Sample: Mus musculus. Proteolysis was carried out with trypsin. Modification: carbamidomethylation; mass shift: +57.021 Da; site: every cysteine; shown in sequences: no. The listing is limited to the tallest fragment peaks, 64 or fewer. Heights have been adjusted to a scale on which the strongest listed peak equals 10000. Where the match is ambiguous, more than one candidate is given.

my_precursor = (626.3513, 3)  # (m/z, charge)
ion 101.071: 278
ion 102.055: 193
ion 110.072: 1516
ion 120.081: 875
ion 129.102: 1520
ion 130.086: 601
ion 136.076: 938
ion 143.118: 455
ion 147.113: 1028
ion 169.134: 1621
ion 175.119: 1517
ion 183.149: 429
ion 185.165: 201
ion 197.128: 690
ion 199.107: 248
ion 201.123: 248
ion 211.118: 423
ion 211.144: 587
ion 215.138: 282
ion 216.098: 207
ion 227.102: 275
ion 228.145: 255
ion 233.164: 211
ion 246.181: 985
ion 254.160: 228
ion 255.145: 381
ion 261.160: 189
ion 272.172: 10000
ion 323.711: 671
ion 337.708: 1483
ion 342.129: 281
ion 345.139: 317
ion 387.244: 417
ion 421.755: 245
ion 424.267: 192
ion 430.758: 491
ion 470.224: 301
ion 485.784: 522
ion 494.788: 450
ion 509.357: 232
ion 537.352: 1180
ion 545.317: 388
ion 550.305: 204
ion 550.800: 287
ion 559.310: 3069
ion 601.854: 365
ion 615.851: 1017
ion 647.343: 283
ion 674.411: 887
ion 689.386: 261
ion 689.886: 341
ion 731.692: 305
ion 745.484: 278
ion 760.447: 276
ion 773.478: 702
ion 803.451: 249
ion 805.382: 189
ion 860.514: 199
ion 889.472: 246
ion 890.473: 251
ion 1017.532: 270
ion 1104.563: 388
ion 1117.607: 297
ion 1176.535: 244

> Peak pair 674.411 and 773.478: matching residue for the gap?
With a residue mass of 99.068, valine (V) matches the gap of 99.067.

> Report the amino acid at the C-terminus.
Arginine, R.

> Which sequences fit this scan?
ARPVLHVSQEIFIDPR (99%)

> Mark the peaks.
y1 +R 175.119; y2 +P 272.172; y7 889.472; y8 +Q 1017.532; y9 +S 1104.563; b2 +AR 228.145; b4 +PV 424.267; b5 +L 537.352; b6 +H 674.411; b6 2+ 337.708; b7 +V 773.478; b7 2+ 387.244; b8 +S 860.514; b8 2+ 430.758; b9 2+ +Q 494.788; b10 +E 1117.607; b10 2+ 559.310; b11 2+ +I 615.851; b12 2+ +F 689.386; y2-H2O 254.160; y2-NH3 255.145; b2-NH3 211.118; b8-H2O 2+ 421.755; b9-H2O 2+ 485.784; b10-H2O 2+ 550.305; b10-NH3 2+ 550.800; a5 509.357; a7 745.484; internal-PV-CO 169.134; internal-PV 197.128; internal-SQ 216.098; internal-IF-CO 233.164; internal-IF 261.160; internal-SQE 345.139; Imm-Q 101.071; Imm-E 102.055; Imm-H 110.072; Imm-F 120.081; b12 2+ isotope 689.886; y7 isotope 890.473

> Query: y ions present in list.
y1, y2, y7, y8 and y9.

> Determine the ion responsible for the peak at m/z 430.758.
The peak at m/z 430.758 is b8 2+: the first 8 residues (ARPVLHVS), charge 2+.

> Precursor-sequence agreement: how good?
The theoretical m/z is 626.3512, which gives an error of +0.1 ppm.